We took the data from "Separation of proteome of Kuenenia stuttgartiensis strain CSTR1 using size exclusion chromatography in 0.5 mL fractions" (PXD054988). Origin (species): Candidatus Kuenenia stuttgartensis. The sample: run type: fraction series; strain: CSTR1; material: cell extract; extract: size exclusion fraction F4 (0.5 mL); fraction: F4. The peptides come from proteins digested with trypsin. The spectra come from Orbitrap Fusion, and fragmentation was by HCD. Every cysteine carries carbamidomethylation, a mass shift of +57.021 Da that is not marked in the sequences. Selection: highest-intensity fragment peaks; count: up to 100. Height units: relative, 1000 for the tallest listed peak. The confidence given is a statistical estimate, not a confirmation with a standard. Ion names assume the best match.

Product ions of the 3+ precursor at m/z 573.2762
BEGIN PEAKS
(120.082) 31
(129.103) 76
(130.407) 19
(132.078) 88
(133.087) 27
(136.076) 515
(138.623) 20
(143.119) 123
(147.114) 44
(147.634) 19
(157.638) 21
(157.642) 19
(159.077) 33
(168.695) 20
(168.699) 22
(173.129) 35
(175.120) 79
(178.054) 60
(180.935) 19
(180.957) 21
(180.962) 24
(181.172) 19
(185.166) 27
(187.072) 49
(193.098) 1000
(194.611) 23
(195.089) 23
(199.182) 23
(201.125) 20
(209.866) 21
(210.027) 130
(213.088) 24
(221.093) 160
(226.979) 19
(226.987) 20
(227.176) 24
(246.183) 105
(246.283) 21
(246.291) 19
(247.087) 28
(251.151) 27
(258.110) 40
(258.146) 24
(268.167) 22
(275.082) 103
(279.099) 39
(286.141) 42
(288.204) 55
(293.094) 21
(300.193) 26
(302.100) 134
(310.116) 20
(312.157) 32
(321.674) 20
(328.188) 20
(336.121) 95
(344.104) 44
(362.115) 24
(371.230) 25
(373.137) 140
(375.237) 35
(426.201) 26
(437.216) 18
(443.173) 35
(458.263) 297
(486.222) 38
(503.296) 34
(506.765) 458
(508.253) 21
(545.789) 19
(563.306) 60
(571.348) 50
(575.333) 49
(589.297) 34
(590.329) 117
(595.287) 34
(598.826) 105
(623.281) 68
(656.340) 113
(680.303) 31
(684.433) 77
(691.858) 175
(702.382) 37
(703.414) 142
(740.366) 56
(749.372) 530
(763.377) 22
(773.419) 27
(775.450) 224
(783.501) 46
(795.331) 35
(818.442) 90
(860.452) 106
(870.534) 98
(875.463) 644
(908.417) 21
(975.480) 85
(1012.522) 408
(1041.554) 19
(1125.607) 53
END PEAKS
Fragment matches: {"y1": 175.12, "y2": 288.20, "y3": 375.24, "y4": 503.30, "y5": 590.33, "y6": 703.41, "y7": 818.44, "y8": 875.46, "y9": 1012.52, "y9++": 506.77, "y10": 1125.61, "y10++": 563.31, "y11++": 598.83, "y12++": 656.34, "y13++": 691.86, "y14++": 749.37, "b2": 221.09, "b3": 336.12, "y14-H2O++": 740.37, "a2": 193.10, "int DA-CO": 159.08, "int IS-CO": 173.13, "int DA": 187.07, "int HG": 195.09, "int IS": 201.13, "int LH": 251.15, "int ADA": 258.11, "int YD": 279.10, "int GDI": 286.14, "int DAD": 302.10, "int HGD": 310.12, "int DADA": 373.14, "int DALH": 437.22, "imm(Y)": 136.08}
Likeliest peptide: GYDADALHGDISQSLR (high, 99%)
Modified residues: none
Chemical formula: C72H112N22O27
Theoretical neutral mass: 1716.8067 Da
Matched intensity: 65%
Bonds covered: 14 of 15
Order taken from the database: G1-Y2